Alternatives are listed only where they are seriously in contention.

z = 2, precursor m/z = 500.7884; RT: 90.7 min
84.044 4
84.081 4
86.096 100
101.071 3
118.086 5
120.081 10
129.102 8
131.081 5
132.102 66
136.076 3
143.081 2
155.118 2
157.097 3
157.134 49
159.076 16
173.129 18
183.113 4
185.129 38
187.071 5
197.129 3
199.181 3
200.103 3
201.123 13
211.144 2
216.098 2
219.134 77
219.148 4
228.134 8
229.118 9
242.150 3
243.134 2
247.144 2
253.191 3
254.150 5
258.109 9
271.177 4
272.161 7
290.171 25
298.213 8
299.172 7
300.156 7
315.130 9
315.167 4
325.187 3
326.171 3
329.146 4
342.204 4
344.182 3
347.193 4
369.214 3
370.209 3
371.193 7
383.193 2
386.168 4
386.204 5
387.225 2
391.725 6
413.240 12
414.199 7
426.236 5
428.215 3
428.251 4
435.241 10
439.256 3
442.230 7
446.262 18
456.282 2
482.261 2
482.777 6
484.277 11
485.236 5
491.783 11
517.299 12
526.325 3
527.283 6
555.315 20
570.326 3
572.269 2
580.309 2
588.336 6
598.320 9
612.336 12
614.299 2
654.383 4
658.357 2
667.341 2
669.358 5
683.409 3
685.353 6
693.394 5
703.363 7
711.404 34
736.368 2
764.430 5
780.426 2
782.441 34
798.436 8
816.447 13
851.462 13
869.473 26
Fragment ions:
  132.102 y1
  219.134 y2
  290.171 y3
  446.262 y5
  517.299 y6
  588.336 y7
  703.363 y8
  816.447 y9
  185.129 b2
  298.213 b3
  413.240 b4
  484.277 b5
  555.315 b6
  612.336 b7
  711.404 b8
  782.441 b9
  869.473 b10
  201.123 y2-H2O
  272.161 y3-H2O
  428.251 y5-H2O
  570.326 y7-H2O
  685.353 y8-H2O
  798.436 y9-H2O
  693.394 b8-H2O
  764.430 b9-H2O
  851.462 b10-H2O
  157.134 a2
  456.282 a5
  683.409 a8
  491.783 precursor-H2O(2+)
  129.102 internal GV-CO
  131.081 internal AS-CO
  143.081 internal AA
  157.097 internal GV
  159.076 internal AS
  187.071 internal DA
  200.103 internal AAG
  228.134 internal AGV
  229.118 internal LD
  258.109 internal DAA
  299.172 internal AAGV
  300.156 internal LDA
  315.130 internal DAAG
  315.167 internal GVAS
  342.204 internal LLD
  371.193 internal LDAA
  86.096 imm L/I
Putative peptide: ALLDAAGVASL - 99%
Mods: none
Molecular formula: C44H77N11O15
Monoisotopic mass: 999.5601 Da
Error: +2.2 ppm
Matched intensity: 77%
Bond coverage: 9 of 10
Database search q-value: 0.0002
Order taken from the database: A1-L2

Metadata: Sampled organism(s): Homo sapiens. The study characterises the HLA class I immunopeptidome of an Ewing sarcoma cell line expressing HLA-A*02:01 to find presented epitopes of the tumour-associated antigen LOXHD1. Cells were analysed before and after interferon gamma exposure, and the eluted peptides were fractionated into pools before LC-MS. Sample details: run type: fraction series; strain: SK-N-MC expressing HLA-A*02:01; material: cells; health: Ewing sarcoma; treatment: interferon gamma; dose: 100 IU/mL; time: 24 h; extract: HLA class I peptides (bb7.2 immunoprecipitation); fraction: 5. The spectra come from peptides that were not subjected to protease digestion. Mass spectrometer Orbitrap Fusion, fragmentation HCD.